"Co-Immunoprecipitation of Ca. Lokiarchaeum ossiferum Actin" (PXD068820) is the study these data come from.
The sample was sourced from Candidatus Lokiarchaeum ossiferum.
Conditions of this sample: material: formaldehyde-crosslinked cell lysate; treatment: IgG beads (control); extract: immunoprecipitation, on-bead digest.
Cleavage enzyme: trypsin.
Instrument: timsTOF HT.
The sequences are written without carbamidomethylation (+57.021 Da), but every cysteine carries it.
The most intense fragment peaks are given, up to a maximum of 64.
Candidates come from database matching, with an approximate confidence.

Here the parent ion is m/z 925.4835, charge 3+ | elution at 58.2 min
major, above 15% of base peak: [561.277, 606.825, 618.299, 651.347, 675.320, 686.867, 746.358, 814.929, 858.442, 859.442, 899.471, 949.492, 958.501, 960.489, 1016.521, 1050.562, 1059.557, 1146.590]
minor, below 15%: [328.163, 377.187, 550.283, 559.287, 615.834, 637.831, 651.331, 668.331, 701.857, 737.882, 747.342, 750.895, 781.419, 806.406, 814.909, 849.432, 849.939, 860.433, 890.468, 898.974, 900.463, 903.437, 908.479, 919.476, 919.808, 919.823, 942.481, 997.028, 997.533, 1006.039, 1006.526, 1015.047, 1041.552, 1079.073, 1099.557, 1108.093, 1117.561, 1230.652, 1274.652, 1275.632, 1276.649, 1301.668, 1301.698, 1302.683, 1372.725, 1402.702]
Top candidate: RM(+15.99)PLVQEYIQQFGIDPNRVWLR [long shot, 30%]; alternatively RMP(+15.99)LVQEYIQQFGIDPNRVWLR [long shot, 5%]
Too few site-determining ions to place the modification firmly.
Fragment ions under the best match: 1372.73 y11 | 686.87 y11^2 | 750.90 y12^2 | 814.93 y13^2 | 1146.59 b9 | 1274.65 b10 | 637.83 b10^2 | 1402.70 b11 | 701.86 b11^2 | 860.43 b14^2 | 806.41 y13-17^2 | 919.48 prec-18^3 | 919.81 prec-17^3